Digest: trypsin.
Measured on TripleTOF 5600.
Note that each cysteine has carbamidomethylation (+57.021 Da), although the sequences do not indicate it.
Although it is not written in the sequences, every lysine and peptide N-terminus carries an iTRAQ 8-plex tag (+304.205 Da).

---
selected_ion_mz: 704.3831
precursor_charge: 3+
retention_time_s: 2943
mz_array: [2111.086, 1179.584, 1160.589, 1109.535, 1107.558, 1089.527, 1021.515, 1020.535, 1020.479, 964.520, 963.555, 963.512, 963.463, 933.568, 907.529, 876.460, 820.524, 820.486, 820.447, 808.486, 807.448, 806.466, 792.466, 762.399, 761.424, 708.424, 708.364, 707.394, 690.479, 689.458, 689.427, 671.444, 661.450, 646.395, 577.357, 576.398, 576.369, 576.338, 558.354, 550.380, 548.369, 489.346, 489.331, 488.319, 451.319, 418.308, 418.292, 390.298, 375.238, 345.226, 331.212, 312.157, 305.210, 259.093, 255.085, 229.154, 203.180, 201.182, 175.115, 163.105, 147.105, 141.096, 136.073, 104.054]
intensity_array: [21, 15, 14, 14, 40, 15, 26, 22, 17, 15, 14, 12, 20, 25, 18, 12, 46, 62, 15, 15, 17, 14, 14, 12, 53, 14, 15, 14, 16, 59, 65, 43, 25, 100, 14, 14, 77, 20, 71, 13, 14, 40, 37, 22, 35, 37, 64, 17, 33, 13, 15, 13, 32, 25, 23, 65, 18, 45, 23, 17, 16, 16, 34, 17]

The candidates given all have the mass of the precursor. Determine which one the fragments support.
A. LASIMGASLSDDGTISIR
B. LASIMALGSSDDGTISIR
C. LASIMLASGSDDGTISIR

Answer: C

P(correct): 0.99
Peaks accounted for:
104.05  immonium M
305.21  whole tag
375.24  y3
390.30  a1
418.29  b1
488.32  y4
489.33  b2
548.37  a3
558.35  b3-H2O
576.37  b3
646.40  y6
661.45  a4
671.44  b4-H2O
689.46  b4
761.42  y7
820.49  b5
933.57  b6
963.46  y9
1020.48  y10
1089.53  y11-H2O